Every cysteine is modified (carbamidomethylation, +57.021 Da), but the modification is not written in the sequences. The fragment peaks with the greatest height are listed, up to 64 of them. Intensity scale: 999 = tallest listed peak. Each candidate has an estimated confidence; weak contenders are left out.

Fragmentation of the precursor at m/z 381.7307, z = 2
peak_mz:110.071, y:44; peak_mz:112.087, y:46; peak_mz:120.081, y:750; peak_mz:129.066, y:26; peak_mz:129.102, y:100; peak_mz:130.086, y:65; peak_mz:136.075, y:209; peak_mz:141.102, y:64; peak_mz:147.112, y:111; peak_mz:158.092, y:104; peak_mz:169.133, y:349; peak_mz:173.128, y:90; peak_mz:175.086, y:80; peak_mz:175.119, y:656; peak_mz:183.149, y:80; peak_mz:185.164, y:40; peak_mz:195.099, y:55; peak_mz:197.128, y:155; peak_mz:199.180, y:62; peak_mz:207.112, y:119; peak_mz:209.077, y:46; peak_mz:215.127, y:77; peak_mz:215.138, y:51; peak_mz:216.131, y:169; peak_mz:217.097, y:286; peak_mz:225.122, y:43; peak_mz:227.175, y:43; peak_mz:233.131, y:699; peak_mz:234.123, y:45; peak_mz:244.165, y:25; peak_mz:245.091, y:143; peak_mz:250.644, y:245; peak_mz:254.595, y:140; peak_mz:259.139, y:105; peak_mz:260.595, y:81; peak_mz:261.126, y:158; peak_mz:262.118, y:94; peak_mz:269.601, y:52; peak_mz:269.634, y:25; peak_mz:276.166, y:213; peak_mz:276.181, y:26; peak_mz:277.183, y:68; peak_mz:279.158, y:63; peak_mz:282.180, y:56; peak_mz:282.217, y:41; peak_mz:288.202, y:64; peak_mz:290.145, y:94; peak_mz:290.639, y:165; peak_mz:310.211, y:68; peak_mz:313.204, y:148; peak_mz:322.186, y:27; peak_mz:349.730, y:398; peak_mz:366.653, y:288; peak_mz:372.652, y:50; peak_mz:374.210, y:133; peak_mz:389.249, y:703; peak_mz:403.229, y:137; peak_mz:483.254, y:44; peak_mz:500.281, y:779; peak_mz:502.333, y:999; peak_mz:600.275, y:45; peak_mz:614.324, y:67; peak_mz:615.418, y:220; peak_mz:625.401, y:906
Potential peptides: {"M(+15.99)ILKGGK": 0.45, "M(+15.99)LLKGGK": 0.45}
Leucine and isoleucine cannot be told apart here.
Neutral mass: 761.447 Da
Peak identities for the leading candidate:
y1-H2O: 129.102
y1-NH3: 130.086
y1: 147.112
b2-CH4SO: 197.128
a2: 233.131
b2: 261.126
b3-CH4SO: 310.211
prec-CH4SO++: 349.730
b3: 374.210
y4: 389.249
y5: 502.333
y6: 615.418

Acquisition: enzyme=trypsin. These spectra were measured on Q Exactive HF.